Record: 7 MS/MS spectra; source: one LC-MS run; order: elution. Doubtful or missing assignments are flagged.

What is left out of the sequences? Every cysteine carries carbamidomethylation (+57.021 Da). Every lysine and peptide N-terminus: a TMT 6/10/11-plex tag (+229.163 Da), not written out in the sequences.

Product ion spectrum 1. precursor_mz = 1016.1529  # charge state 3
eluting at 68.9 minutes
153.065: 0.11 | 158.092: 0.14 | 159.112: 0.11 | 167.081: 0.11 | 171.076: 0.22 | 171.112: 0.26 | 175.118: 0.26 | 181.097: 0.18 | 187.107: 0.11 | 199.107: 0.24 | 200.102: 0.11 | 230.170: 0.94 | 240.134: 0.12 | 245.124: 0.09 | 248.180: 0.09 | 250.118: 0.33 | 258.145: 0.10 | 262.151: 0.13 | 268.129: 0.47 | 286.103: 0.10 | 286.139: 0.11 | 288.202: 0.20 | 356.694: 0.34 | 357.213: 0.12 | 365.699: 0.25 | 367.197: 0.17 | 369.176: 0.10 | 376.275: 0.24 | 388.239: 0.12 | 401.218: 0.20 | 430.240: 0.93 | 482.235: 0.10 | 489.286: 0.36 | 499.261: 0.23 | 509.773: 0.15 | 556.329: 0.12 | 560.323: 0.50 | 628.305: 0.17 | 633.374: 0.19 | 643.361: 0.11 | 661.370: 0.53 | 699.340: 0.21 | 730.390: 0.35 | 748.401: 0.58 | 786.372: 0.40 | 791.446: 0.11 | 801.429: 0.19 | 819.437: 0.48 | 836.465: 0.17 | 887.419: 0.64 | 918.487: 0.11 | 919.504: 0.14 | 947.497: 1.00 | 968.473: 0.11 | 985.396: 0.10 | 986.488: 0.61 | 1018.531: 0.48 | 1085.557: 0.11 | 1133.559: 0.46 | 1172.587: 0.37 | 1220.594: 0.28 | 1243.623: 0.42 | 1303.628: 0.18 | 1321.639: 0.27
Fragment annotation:
| m/z | ion |
|---|---|
| 175.118 | y1+ +R |
| 262.151 | y2+ +S |
| 430.240 | y4+ +PA |
| 985.396 | y9+ |
| 388.239 | b2+ +GT |
| 489.286 | b3+ +T |
| 560.323 | b4+ +A |
| 661.370 | b5+ +T |
| 748.401 | b6+ +S |
| 819.437 | b7+ +A |
| 947.497 | b8+ +Q |
| 1018.531 | b9+ +A |
| 158.092 | y1-NH3+ |
| 245.124 | y2-NH3+ |
| 499.261 | y5-H3PO4+ |
| 628.305 | y6-H3PO4+ |
| 699.340 | y7-H3PO4+ |
| 786.372 | y8-H3PO4+ |
| 887.419 | y9-H3PO4+ |
| 986.488 | y10-H3PO4+ |
| 1085.557 | y11-H3PO4+ |
| 1172.587 | y12-H3PO4+ |
| 1243.623 | y13-H3PO4+ |
| 643.361 | b5-H2O+ |
| 730.390 | b6-H2O+ |
| 801.429 | b7-H2O+ |
| 1303.628 | b12-NH3+ |
| 633.374 | a5+ |
| 791.446 | a7+ |
| 919.504 | a8+ |
| 159.112 | internal SV-CO |
| 171.112 | internal VA |
| 181.097 | internal TP-H2O |
| 187.107 | internal SV |
| 199.107 | internal TP |
| 200.102 | internal AQ |
| 240.134 | internal SVA-H2O |
| 258.145 | internal SVA |
| 268.129 | internal STP-H2O |
| 286.139 | internal STP |
| 357.213 | internal VASV |
| 230.170 | tag ion |
Call: GTTATSAQANSTPTSVASVVTSAES[Phospho]PASR as its M+1 isotope [0.99]
Calculated mass: 3044.4502 Da | Bond coverage: 12 of 28

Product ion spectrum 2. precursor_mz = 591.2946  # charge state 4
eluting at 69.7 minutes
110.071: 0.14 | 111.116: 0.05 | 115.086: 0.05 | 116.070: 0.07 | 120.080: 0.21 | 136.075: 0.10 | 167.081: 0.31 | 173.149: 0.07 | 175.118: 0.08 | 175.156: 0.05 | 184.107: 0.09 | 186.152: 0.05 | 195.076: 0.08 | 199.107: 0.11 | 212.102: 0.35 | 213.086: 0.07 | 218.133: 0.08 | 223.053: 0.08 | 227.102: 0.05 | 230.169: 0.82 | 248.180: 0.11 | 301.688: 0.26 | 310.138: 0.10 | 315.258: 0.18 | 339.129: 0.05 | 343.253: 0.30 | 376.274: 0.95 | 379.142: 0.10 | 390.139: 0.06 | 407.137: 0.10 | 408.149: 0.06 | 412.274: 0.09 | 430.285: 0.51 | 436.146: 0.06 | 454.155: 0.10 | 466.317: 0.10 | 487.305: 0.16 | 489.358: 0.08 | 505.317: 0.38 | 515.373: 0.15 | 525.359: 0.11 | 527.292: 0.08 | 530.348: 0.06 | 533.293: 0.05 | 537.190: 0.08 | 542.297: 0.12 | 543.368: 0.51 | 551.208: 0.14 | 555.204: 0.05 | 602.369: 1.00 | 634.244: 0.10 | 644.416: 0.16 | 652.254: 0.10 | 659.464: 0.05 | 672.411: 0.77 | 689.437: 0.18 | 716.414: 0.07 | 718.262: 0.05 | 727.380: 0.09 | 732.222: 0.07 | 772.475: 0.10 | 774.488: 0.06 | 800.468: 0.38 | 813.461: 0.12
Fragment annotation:
| m/z | ion |
|---|---|
| 376.274 | y1+ +K |
| 505.317 | y2+ +E |
| 602.369 | y3+ +P |
| 301.688 | y3++ |
| 716.414 | y4+ +N |
| 813.461 | y5+ +P |
| 343.253 | b1+ +I |
| 430.285 | b2+ +S |
| 543.368 | b3+ +L |
| 672.411 | b4+ +E |
| 800.468 | b5+ +Q |
| 487.305 | y2-H2O+ |
| 412.274 | b2-H2O+ |
| 525.359 | b3-H2O+ |
| 315.258 | a1+ |
| 515.373 | a3+ |
| 644.416 | a4+ |
| 772.475 | a5+ |
| 184.107 | internal PN-CO |
| 199.107 | internal TP |
| 212.102 | internal PN |
| 213.086 | internal PN[Deamidated] |
| 227.102 | internal PE |
| 310.138 | internal PPN[Deamidated] |
| 230.169 | tag ion |
Call: ISLEQPPN[Deamidated]GS[Phospho]DTPNPEK [0.70]; ISLEQPPNGSDT[Phospho]PNPEK as its M+1 isotope [0.15]; ISLEQPPNGS[Phospho]DTPNPEK as its M+1 isotope [0.05]

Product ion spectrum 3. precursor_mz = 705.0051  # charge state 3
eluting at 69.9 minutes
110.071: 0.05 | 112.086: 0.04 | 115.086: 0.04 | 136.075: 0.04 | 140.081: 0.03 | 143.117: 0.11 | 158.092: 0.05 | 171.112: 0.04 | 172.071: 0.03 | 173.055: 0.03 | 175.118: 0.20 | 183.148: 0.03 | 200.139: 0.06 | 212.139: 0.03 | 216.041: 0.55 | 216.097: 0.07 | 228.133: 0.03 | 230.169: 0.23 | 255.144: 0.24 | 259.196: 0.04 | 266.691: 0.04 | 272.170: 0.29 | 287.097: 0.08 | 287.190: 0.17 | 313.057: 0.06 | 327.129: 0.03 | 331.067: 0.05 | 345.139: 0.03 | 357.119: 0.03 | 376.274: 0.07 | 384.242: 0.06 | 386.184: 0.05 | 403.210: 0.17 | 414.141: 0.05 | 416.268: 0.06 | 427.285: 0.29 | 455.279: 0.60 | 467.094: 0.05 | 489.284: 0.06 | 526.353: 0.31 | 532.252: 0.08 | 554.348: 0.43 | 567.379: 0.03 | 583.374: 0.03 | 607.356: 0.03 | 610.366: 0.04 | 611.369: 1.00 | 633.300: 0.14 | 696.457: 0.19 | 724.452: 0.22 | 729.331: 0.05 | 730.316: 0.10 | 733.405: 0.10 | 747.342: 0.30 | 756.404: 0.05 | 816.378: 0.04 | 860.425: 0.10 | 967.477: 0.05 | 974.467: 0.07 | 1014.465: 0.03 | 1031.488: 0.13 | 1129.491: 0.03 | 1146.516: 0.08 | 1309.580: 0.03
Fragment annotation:
| m/z | ion |
|---|---|
| 175.118 | y1+ +R |
| 272.170 | y2+ +P |
| 403.210 | y3+ +M |
| 532.252 | y4+ +E |
| 633.300 | y5+ +T |
| 747.342 | y6+ +N |
| 860.425 | y7+ +I |
| 974.467 | y8+ +N |
| 554.348 | b4+ |
| 158.092 | y1-NH3+ |
| 255.144 | y2-NH3+ |
| 386.184 | y3-NH3+ |
| 729.331 | y6-H2O+ |
| 730.316 | y6-NH3+ |
| 526.353 | a4+ |
| 228.133 | internal AVG |
| 327.129 | internal NTE-H2O |
| 345.139 | internal NTE |
| 414.141 | internal GIY[Phospho] |
| 112.086 | imm R-NH3 |
| 136.075 | imm Y |
| 216.041 | imm Y(ph) |
| 230.169 | tag ion |
Call: PAVGIY[Phospho]NDNINTEMPR [0.95]
Calculated mass: 2111.9914 Da | Bond coverage: 9 of 15

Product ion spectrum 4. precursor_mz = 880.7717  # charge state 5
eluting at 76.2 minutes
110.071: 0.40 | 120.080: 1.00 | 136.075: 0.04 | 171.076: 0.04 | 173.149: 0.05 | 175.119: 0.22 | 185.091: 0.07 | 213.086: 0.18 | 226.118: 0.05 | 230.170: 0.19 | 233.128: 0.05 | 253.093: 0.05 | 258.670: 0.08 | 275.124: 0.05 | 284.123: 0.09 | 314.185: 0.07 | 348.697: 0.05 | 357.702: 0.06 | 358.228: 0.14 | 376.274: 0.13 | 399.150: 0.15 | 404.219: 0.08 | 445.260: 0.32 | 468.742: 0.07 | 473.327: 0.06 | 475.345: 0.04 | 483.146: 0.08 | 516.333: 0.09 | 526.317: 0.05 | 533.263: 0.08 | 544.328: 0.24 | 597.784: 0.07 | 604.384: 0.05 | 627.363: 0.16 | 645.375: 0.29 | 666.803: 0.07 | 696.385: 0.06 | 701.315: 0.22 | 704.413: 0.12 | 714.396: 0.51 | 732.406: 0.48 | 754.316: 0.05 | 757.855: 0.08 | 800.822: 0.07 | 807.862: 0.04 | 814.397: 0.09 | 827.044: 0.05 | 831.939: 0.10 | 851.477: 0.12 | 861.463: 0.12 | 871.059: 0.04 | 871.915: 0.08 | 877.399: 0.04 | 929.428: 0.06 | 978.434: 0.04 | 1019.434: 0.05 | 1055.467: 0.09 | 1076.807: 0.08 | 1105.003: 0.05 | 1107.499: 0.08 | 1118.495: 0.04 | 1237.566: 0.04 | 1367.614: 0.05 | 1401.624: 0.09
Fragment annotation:
| m/z | ion |
|---|---|
| 175.119 | y1+ +R |
| 404.219 | y4++ +CKD |
| 468.742 | y5++ +E |
| 533.263 | y6++ +E |
| 597.784 | y7++ +E |
| 358.228 | b1+ +Q |
| 445.260 | b2+ +S |
| 544.328 | b3+ +V |
| 645.375 | b4+ +T |
| 1107.499 | b17++ |
| 526.317 | b3-H2O+ |
| 627.363 | b4-H2O+ |
| 714.396 | b5-H3PO4+ |
| 861.463 | b6-H3PO4+ |
| 516.333 | a3+ |
| 185.091 | internal PD-CO |
| 213.086 | internal PD |
| 253.093 | internal HD |
| 275.124 | internal HH |
| 284.123 | internal PDA |
| 399.150 | internal PDAD |
| 483.146 | internal HDDD |
| 110.071 | imm H |
| 120.080 | imm F |
| 230.170 | tag ion |
Call: QSVTS[Phospho]FPDADAFHHQVHDDDLLS[Phospho]SS[Phospho]EEECKDR [0.20]; QSVTSFPDADAFHHQVHDDDLLS[Phospho]S[Phospho]S[Phospho]EEECKDR [0.20]; QSVTS[Phospho]FPDADAFHHQVHDDDLLSS[Phospho]S[Phospho]EEECKDR [0.15]; QSVTS[Phospho]FPDADAFHHQVHDDDLLS[Phospho]S[Phospho]SEEECKDR [0.15]

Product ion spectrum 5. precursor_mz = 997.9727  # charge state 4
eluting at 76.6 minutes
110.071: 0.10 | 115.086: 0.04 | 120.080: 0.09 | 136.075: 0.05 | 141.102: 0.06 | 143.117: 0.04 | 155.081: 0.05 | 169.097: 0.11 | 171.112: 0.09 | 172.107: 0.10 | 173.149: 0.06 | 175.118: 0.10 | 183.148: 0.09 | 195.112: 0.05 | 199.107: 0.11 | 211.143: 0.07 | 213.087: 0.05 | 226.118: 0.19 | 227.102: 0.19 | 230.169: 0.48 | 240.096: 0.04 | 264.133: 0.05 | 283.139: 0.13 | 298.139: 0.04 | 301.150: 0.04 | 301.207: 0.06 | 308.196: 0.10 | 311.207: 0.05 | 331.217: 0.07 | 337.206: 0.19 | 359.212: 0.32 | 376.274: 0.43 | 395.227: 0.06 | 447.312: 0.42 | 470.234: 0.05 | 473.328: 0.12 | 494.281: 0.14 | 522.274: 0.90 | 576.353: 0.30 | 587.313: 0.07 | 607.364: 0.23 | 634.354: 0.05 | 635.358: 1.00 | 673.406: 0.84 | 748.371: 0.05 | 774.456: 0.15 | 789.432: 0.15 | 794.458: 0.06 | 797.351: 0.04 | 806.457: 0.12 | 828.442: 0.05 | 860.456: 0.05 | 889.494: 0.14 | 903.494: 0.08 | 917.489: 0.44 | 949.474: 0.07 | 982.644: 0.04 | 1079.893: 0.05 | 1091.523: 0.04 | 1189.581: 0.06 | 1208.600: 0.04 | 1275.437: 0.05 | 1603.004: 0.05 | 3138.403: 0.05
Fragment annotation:
| m/z | ion |
|---|---|
| 376.274 | y1+ +K |
| 447.312 | y2+ +A |
| 576.353 | y3+ +E |
| 673.406 | y4+ +P |
| 337.206 | y4++ |
| 774.456 | y5+ +T |
| 903.494 | y6+ +E |
| 359.212 | b1+ +E |
| 522.274 | b2+ +Y |
| 635.358 | b3+ +I |
| 789.432 | b5+ +PG |
| 917.489 | b6+ +Q |
| 331.217 | a1+ |
| 494.281 | a2+ |
| 607.364 | a3+ |
| 889.494 | a6+ |
| 141.102 | internal PA-CO |
| 143.117 | internal GL-CO |
| 155.081 | internal PG |
| 169.097 | internal PA |
| 171.112 | internal GL |
| 183.148 | internal IP-CO |
| 195.112 | internal PP |
| 199.107 | internal PT |
| 211.143 | internal IP |
| 226.118 | internal QP |
| 227.102 | internal EP |
| 283.139 | internal PGQ |
| 298.139 | internal EPA |
| 308.196 | internal PPL |
| 136.075 | imm Y |
| 230.169 | tag ion |
Call: EYIPGQPPLS[Phospho]QSSDSS[Phospho]PTRNSEPAGLETPEAK as its M+1 isotope [0.10]; EYIPGQPPLSQSSDS[Phospho]S[Phospho]PTRNSEPAGLETPEAK as its M+1 isotope [0.10]; EYIPGQPPLSQSS[Phospho]DSS[Phospho]PTRNSEPAGLETPEAK as its M+1 isotope [0.10]; EYIPGQPPLSQSSDSS[Phospho]PTRNS[Phospho]EPAGLETPEAK as its M+1 isotope [0.10]

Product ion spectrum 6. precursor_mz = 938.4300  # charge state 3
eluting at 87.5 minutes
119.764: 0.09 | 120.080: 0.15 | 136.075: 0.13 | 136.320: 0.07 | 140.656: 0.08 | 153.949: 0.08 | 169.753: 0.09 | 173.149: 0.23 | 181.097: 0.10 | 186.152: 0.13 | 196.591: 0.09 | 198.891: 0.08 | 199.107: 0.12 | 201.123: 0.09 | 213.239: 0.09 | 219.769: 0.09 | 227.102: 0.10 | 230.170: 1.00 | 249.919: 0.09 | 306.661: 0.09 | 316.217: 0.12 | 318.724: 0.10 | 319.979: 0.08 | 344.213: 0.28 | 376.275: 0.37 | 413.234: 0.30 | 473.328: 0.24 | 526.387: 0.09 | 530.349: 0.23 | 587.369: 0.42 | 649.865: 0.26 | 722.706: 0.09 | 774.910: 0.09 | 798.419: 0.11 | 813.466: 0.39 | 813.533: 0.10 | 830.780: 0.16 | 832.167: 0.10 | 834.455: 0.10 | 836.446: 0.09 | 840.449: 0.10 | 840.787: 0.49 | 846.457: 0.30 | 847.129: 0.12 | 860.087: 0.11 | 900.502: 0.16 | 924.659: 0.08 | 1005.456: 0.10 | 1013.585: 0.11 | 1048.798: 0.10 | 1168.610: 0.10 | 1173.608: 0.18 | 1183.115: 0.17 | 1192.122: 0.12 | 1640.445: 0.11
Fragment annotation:
| m/z | ion |
|---|---|
| 376.275 | y1+ +K |
| 530.349 | y3+ +PG |
| 587.369 | y4+ +G |
| 813.466 | y6+ +PE |
| 900.502 | y7+ +S |
| 1013.585 | y8+ +L |
| 649.865 | y10++ +RE |
| 344.213 | b1+ +N |
| 413.234 | b2-H3PO4+ |
| 316.217 | a1+ |
| 230.170 | tag ion |
Call: NS[Phospho]LES[Phospho]ISS[Phospho]IDRELSPEGPGK [0.40]; NS[Phospho]LES[Phospho]IS[Phospho]SIDRELSPEGPGK [0.25]; NS[Phospho]LESIS[Phospho]S[Phospho]IDRELSPEGPGK [0.20]; NSLES[Phospho]IS[Phospho]S[Phospho]IDRELSPEGPGK [0.05]

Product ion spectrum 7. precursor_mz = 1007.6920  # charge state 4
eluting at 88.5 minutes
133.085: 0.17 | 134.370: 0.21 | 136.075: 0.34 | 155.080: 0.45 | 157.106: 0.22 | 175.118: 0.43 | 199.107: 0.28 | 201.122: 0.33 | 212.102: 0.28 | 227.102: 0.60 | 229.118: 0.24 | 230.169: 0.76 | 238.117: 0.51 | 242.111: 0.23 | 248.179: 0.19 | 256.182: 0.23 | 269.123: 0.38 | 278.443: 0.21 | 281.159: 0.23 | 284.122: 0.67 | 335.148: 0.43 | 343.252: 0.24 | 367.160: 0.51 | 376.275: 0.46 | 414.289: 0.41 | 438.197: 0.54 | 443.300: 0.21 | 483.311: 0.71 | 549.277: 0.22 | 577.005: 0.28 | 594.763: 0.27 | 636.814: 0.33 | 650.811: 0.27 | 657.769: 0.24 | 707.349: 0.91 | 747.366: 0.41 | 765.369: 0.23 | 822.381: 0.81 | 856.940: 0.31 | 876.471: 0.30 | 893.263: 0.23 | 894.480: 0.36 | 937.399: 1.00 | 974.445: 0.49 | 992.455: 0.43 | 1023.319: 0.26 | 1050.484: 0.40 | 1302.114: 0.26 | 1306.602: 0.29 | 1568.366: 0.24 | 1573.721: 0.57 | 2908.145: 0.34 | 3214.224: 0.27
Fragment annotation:
| m/z | ion |
|---|---|
| 175.118 | y1+ +R |
| 335.148 | y2+ +C |
| 549.277 | y4+ +TI |
| 707.349 | y6+ +SA |
| 937.399 | y8+ +DD |
| 1050.484 | y9+ +L |
| 1573.721 | y16+ |
| 343.252 | b1+ +L |
| 414.289 | b2+ +A |
| 765.369 | b5+ +S[Phospho]PS |
| 157.106 | y1-H2O+ |
| 483.311 | b3-H3PO4+ |
| 747.366 | b5-H2O+ |
| 992.455 | b8-H3PO4+ |
| 212.102 | internal PGG |
| 242.111 | internal PSG |
| 269.123 | internal PGGG |
| 284.122 | internal PEG |
| 230.169 | tag ion |
Call: LAS[Phospho]PSGS[Phospho]TSS[Phospho]GLEVVAPEGTSAPGGGPGTLDDSATICR [0.30]; LAS[Phospho]PSGS[Phospho]TS[Phospho]SGLEVVAPEGTSAPGGGPGTLDDSATICR [0.20]; LAS[Phospho]PSGST[Phospho]SS[Phospho]GLEVVAPEGTSAPGGGPGTLDDSATICR [0.10]; LAS[Phospho]PSGS[Phospho]TSSGLEVVAPEGTS[Phospho]APGGGPGTLDDSATICR [0.10]

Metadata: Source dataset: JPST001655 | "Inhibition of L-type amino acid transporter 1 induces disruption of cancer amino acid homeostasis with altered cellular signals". Sample from Homo sapiens. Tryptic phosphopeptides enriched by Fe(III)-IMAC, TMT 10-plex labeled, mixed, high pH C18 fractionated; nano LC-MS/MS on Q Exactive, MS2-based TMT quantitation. Sample conditions: material: biliary tract cancer cells; strain: KKU-100; time: 15 min; extract: Fe(III)-IMAC phosphopeptide enrichment. Proteins were subjected to digestion with trypsin. Tandem mass spectra were obtained on Q Exactive.